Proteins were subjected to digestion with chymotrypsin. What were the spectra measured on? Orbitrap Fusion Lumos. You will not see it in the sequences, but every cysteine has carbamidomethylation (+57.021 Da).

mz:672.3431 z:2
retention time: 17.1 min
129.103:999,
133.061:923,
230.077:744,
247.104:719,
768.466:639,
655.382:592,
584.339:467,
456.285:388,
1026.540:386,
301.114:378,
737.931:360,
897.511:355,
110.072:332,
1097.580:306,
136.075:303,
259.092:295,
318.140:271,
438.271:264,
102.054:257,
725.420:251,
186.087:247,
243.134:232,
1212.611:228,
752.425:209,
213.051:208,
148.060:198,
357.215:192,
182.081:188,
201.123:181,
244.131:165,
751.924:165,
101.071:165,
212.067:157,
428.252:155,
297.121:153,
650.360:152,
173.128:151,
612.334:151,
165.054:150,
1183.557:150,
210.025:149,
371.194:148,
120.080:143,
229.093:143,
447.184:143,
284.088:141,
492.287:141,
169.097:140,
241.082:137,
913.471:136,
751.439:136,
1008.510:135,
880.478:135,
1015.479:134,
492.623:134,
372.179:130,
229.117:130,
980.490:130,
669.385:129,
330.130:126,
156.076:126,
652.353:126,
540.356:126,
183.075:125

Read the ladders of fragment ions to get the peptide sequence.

From precursor m/z 672.3431 and charge 2+, the neutral mass comes to 1342.672 Da.

y series from the C-terminal end, starting value H2O + H+ (19.018):
y1 133.061: +114.043 = N
y2 247.104: +114.043 = N
y3 318.140: +71.036 = A
y4 447.184: +129.044 = E
The whole peptide (MH+) lies 896.49 above the last y ion, matching an unassigned stretch

Here is the b series, read from the N-terminus and starting from a proton (1.007):
b2 229.117: +228.110 = maybe D + L/I, or E + V, or M + P; order not shown
b3 357.215: +128.098 = K
b4 456.285: +99.070 = V
b5 584.339: +128.054 = Q
b6 655.382: +71.043 = A
b7 768.466: +113.084 = L/I
b8 897.511: +129.045 = E
b9 1026.540: +129.029 = E
b10 1097.580: +71.040 = A
From the last b ion to the whole peptide (MH+, less water): 228.09 = maybe M + P, or N + N; order not shown

What the steps support is [228.110]KVQALEEANN; they leave the rest open. L is written for L/I.

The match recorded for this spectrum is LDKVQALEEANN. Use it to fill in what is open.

228.110: LD, 228.111 by calculation
Total: 1342.673 Da calculated, 1342.672 Da from the precursor.

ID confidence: 99%
Interpreted peaks:
y1 133.061
y2 247.104
y3 318.140
y4 447.184
b2 229.117
b3 357.215
b4 456.285
b5 584.339
b6 655.382
b7 768.466
b8 897.511
b9 1026.540
b10 1097.580
y2-H2O 229.093
y2-NH3 230.077
y3-NH3 301.114
b4-H2O 438.271
b7-NH3 751.439
b8-NH3 880.478
a2 201.123
AN internal 186.087
EE-H2O internal 241.082
LE internal 243.134
DK internal 244.131
EE internal 259.092
EEA internal 330.130
LEE internal 372.179
imm Q 101.071
imm E 102.054